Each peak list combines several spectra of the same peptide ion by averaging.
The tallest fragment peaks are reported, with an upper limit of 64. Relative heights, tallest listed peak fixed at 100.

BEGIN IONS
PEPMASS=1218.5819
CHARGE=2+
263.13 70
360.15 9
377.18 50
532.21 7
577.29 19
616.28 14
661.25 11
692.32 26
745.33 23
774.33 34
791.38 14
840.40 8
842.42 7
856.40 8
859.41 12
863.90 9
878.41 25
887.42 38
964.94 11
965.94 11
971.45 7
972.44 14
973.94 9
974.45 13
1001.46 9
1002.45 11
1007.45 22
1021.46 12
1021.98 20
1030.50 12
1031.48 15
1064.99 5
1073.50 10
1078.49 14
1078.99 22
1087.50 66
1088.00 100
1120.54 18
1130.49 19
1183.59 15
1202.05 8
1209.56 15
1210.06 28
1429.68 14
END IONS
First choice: GHSYSEIINESVIESVDSLNPF
ID confidence: confident, 99%
Alternative assignments: n/a
PTMs: none; Intensity explained: 82%; Stretches of unproven order: G1-S5, S11-V12, P21-F22
Ion assignments: 1088.00 -> b20++ M+1, 263.13 -> y2, 1087.50 -> b20++, 377.18 -> y3, 887.42 -> b8, 774.33 -> b7, 1210.06 -> parent-NH3++, 692.32 -> y6, 878.41 -> y8, 1007.45 -> y9, 1078.99 -> b20-NH3++, 1021.98 -> b19-NH3++, 577.29 -> y5, 1130.49 -> b10, 1120.54 -> y10, 1209.56 -> parent-H2O++, 1429.68 -> b13, 791.38 -> y7, 1078.49 -> b20-H2O++, 974.45 -> b18++ M+1, 1021.46 -> b19-H2O++, 859.41 -> a8, 661.25 -> b6, 964.94 -> b18-H2O++, 1002.45 -> b9 M+1, 1001.46 -> b9, 360.15 -> y3-NH3, 863.90 -> b16-H2O++, 973.94 -> b18++, 532.21 -> b5

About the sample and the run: The sample analysed here came from Zea mays. Fragmentation mode: CID.